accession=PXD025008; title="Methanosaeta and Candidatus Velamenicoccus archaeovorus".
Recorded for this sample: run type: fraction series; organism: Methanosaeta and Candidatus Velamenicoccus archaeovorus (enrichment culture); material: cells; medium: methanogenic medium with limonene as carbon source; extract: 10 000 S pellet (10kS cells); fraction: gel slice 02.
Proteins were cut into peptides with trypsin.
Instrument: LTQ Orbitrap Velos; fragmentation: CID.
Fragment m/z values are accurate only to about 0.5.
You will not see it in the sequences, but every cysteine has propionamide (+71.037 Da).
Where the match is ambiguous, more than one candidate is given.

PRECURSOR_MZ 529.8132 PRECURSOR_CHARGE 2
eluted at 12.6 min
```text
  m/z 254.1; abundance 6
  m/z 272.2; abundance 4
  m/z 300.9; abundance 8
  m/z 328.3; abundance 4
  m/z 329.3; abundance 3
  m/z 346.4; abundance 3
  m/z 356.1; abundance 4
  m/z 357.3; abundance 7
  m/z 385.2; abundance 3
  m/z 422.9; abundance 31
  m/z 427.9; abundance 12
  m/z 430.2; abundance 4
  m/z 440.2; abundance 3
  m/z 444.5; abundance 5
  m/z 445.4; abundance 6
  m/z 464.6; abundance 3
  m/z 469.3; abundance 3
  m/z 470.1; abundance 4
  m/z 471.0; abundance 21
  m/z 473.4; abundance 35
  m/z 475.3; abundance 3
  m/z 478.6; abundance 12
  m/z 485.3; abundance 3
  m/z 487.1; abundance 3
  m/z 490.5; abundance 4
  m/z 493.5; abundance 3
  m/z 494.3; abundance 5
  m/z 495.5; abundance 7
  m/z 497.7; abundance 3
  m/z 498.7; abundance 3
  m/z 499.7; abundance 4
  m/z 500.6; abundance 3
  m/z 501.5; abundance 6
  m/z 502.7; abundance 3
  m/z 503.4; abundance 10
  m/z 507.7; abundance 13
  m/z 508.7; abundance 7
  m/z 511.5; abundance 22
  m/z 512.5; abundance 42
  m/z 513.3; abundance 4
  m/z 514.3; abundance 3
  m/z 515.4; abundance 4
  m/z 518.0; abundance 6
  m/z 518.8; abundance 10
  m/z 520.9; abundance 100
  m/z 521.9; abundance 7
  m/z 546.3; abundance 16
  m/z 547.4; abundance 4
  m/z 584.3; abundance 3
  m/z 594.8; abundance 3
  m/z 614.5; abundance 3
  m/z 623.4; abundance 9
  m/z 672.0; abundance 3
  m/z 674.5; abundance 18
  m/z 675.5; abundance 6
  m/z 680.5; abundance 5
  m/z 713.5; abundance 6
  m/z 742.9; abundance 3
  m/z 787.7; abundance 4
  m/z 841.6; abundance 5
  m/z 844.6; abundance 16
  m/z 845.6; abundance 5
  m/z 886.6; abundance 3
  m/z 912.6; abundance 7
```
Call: LTGLKAEQAK
Confidence: 99%
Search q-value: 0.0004
Precursor neutral mass: 1057.612 Da
Peak labels: y3+ = 346.4; y4+ = 475.3; y5+ = 546.3; y6+ = 674.5; y8+ = 844.6; y8++ = 422.9; y9++ = 473.4; b3+ = 272.2; b4+ = 385.2; b7+ = 713.5; b8+ = 841.6; b9+ = 912.6; precursor-H2O++ = 520.9; y5+ isotope = 547.4; y6+ isotope = 675.5; y8+ isotope = 845.6